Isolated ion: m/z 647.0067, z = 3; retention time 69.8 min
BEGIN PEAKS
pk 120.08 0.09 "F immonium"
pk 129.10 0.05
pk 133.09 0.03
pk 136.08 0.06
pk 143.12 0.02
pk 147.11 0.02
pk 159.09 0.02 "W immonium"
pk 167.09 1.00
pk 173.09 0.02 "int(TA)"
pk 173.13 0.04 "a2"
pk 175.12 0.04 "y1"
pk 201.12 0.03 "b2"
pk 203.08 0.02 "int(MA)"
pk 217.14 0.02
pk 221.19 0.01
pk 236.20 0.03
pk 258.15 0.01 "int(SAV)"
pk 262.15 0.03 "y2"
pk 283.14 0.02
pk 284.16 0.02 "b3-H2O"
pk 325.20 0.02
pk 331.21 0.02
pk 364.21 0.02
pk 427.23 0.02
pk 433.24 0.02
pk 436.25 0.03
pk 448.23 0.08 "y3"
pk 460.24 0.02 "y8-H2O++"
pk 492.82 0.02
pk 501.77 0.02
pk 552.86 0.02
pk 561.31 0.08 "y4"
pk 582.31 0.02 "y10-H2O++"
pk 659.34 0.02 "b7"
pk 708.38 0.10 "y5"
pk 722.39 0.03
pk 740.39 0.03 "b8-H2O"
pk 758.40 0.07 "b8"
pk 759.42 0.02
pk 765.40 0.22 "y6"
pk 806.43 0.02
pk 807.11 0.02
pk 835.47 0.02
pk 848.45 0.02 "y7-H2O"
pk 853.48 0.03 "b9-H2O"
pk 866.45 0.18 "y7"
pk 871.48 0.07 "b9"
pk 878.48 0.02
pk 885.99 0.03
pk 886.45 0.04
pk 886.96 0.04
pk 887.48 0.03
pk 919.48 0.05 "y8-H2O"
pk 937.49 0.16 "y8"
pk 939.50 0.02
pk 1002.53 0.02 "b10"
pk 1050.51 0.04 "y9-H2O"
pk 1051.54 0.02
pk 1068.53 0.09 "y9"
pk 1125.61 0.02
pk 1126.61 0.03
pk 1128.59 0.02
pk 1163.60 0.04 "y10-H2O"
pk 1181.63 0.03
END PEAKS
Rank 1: LSTAQSAVLMATGFIWSR
Reliability: 0.99
Modified residues: none; Formula: C87H139N23O25S; Bonds covered: 12 of 17; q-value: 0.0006; From protein: Mitochondrial pyruvate carrier 2 (MPC2, O95563); Position in protein: 67-84; Neutral mass: 1937.998 Da; Residues the ladder does not order: L1-S2, T3-A7

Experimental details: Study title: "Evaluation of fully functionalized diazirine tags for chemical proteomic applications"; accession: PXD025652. The sample originates from Homo sapiens. The peptides result from digestion with trypsin. Acquired on Orbitrap Fusion Lumos with HCD.